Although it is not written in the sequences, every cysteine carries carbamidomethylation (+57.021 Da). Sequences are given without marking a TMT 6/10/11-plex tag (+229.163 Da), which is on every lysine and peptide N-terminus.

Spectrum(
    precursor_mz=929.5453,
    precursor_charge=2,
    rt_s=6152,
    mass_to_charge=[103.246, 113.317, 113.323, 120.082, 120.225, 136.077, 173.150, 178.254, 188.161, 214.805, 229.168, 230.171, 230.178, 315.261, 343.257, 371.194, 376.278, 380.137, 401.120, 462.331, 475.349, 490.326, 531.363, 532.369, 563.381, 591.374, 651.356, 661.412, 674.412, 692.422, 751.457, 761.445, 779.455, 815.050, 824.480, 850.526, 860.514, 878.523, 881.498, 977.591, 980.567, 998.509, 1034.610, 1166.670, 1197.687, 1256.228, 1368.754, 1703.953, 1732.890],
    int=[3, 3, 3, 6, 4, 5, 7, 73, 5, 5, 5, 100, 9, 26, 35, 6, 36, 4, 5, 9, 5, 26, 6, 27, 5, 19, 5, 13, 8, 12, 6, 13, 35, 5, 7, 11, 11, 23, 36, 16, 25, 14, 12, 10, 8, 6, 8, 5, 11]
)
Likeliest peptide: LFTTSVVGYEGVK (high, 99%)
Formula: C81[13C]8H142N16[15N]2O24
Monoisotopic mass: 1857.0653 Da
Intensity explained: 75%
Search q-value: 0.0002
Precursor neutral mass: 1857.076 Da
Fragment annotation:
imm(F)	120.08
imm(Y)	136.08
tag ion	230.17
a1	315.26
b1	343.26
y1	376.28
a2	462.33
y2	475.35
b2	490.33
y3	532.37
a3	563.38
b3	591.37
y4	661.41
b4-H2O	674.41
b4	692.42
a5	751.46
b5-H2O	761.45
b5	779.46
y5	824.48
a6	850.53
b6-H2O	860.51
b6	878.52
y6	881.50
b7	977.59
y7	980.57
b8	1034.61
y9	1166.67
b9	1197.69
y11	1368.75

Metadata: The origin of the sample is Desulfitobacterium hafniense DCB-2. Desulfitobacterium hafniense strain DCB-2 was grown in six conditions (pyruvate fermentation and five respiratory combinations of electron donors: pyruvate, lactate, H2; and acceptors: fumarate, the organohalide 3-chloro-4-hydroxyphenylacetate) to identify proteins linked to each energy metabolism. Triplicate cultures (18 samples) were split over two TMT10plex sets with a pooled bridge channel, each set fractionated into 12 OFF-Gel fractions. Protein cleavage by trypsin. Peptides were fragmented with HCD and the spectra were recorded on Orbitrap Fusion Lumos.